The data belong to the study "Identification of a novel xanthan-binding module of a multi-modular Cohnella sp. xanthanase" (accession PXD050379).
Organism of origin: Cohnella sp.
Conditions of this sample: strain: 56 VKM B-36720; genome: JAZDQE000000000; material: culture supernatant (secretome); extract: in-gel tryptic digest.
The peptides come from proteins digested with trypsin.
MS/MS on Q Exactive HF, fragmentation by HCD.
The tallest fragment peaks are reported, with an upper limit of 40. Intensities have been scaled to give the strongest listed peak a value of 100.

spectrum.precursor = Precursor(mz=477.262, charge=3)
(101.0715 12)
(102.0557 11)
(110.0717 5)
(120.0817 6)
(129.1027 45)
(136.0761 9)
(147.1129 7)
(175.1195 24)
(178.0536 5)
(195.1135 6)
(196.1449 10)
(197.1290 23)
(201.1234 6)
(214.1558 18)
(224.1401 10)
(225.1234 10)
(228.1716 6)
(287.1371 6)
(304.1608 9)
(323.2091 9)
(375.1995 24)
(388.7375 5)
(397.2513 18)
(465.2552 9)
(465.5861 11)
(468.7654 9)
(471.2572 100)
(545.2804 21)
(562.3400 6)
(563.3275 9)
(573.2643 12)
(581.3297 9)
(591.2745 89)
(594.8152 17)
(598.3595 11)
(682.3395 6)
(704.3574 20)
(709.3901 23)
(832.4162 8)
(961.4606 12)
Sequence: QLVKEQIDTAER (high)
Theoretical neutral mass: 1428.7573 Da; Explained intensity: 72%; Bond coverage: 9 of 11; From protein: ATP synthase subunit b (atpF, A0ABT6TVM2); Neutral mass: 1428.764 Da; Residues whose order the peaks leave open: Q1-L2, D8-T9
Assigned peaks:
101.0715	a(1)
102.0557	imm(E)
175.1195	y(1)
214.1558	a(2)
224.1401	b(2)-H2O
225.1234	b(2)-NH3
228.1716	int VK
287.1371	y(2)-NH3
304.1608	y(2)
323.2091	b(3)-H2O
375.1995	y(3)
468.7654	b(8)-H2O^2+
471.2572	p-H2O^3+
545.2804	y(9)^2+
573.2643	y(5)-H2O
581.3297	b(5)-NH3
591.2745	y(5)
594.8152	y(10)^2+
598.3595	b(5)
704.3574	y(6)
709.3901	b(6)-NH3
832.4162	y(7)
961.4606	y(8)